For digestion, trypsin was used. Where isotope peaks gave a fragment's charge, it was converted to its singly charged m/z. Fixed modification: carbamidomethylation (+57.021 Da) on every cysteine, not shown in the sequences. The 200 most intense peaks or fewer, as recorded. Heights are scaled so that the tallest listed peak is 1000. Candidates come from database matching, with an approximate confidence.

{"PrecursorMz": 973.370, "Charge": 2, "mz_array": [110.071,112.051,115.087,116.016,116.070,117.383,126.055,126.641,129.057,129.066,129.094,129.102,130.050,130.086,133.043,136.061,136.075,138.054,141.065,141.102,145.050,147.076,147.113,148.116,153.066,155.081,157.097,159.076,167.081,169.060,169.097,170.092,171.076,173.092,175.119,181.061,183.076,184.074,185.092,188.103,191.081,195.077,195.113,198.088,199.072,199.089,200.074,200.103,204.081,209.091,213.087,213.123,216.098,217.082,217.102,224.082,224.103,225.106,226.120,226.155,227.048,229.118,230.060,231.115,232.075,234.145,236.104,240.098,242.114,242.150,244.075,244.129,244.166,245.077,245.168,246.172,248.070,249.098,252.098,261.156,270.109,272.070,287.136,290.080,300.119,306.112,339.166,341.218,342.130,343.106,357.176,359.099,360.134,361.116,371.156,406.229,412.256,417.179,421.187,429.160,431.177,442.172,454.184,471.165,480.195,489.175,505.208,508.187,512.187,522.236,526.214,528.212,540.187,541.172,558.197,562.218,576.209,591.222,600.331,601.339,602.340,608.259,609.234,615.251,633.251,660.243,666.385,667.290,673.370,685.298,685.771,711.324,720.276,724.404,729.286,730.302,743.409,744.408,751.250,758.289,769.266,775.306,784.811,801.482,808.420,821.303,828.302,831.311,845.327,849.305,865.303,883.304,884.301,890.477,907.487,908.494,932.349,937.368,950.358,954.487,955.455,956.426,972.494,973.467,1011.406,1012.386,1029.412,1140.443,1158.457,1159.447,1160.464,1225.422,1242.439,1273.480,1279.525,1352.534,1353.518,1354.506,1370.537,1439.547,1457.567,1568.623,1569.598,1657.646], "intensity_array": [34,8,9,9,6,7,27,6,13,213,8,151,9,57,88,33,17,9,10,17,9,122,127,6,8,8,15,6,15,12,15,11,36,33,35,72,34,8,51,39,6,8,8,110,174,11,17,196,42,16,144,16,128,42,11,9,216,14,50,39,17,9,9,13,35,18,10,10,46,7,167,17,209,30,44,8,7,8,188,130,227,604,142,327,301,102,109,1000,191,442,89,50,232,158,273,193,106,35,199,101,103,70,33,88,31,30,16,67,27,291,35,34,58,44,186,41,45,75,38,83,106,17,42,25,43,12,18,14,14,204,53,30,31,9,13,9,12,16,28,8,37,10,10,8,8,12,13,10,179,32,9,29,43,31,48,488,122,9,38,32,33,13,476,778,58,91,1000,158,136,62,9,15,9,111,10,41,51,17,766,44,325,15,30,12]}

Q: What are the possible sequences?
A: ECAQSPDEPSCYTCNK, confident

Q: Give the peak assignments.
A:
| m/z | ion |
|---|---|
| 129.102 | y1-H2O |
| 130.086 | y1-NH3 |
| 133.043 | imm C(cam) |
| 136.075 | imm Y |
| 147.113 | y1 |
| 148.116 | y1 M+1 |
| 157.097 | SP-CO internal |
| 167.081 | SP-H2O internal |
| 185.092 | SP internal |
| 188.103 | QS-CO internal |
| 198.088 | QS-H2O internal |
| 199.089 | QS-H2O internal M+1 |
| 200.103 | AQ internal |
| 204.081 | CA-CO internal |
| 213.087 | PD internal |
| 216.098 | QS internal |
| 217.082 | DE-CO internal |
| 217.102 | QS internal M+1 |
| 230.060 | SC-H2O internal |
| 232.075 | CA internal |
| 244.129 | y2-NH3 |
| 245.077 | DE internal |
| 248.070 | SC internal |
| 261.156 | y2 |
| 272.070 | b2-H2O |
| 287.136 | AQS internal |
| 290.080 | b2 |
| 300.119 | SPD internal |
| 342.130 | PDE internal |
| 343.106 | b3-H2O |
| 360.134 | CAQ internal |
| 361.116 | b3 |
| 421.187 | y3 |
| 429.160 | SPDE internal |
| 471.165 | b4-H2O |
| 489.175 | b4 |
| 505.208 | y4-NH3 |
| 508.187 | PSCY internal |
| 522.236 | y4 |
| 526.214 | PDEPS internal |
| 558.197 | b5-H2O |
| 576.209 | b5 |
| 609.234 | PSCYT internal |
| 667.290 | y5-H2O |
| 685.298 | y5 |
| 685.771 | y11++ |
| 720.276 | y12-H2O++ |
| 729.286 | y12++ |
| 769.266 | PSCYTC internal |
| 784.811 | y13-NH3++ |
| 828.302 | y6-NH3 |
| 845.327 | y6 |
| 1011.406 | y8-H2O |
| 1012.386 | y8-NH3 |
| 1029.412 | y8 |
| 1140.443 | y9-H2O |
| 1158.457 | y9 |
| 1273.480 | y10 |
| 1352.534 | y11-H2O |
| 1353.518 | y11-NH3 |
| 1370.537 | y11 |
| 1439.547 | y12-H2O |
| 1457.567 | y12 |

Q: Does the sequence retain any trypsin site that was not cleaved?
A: Zero.